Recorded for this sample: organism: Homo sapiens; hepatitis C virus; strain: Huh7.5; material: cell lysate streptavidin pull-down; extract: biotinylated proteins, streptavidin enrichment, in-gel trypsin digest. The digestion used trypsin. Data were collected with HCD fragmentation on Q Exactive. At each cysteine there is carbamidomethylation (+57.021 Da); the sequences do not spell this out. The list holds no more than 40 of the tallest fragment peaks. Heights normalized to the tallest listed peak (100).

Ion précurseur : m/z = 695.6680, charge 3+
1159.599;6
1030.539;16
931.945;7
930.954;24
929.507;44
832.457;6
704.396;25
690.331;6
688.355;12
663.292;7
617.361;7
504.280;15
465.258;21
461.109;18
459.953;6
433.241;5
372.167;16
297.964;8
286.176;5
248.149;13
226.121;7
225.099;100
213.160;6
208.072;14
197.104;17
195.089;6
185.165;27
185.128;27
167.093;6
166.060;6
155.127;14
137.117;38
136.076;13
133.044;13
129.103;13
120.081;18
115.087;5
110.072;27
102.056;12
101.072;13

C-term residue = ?
R, that is, arginine.

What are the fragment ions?
mz,ion
101.072,Q immonium
102.056,E immonium
110.072,H immonium
120.081,F immonium
133.044,C(cam) immonium
185.128,y1
197.104,a2
225.099,b2
226.121,internal-PQ
286.176,y2
372.167,b3
433.241,y3
465.258,y8 2+
504.280,y4
617.361,y5
704.396,y6
832.457,y7
929.507,y8
930.954,y15 2+
1159.599,y10

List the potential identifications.
1) SHFECEK[Label:13C(6)15N(2)]ETPQSLAFTR[Label:13C(6)15N(4)] [0.99]

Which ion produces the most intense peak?
That peak, m/z 225.099, is b2: the first 2 residues (SH), charge 1+.

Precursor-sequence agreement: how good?
The computed m/z is 695.6657; the error is therefore +3.3 ppm.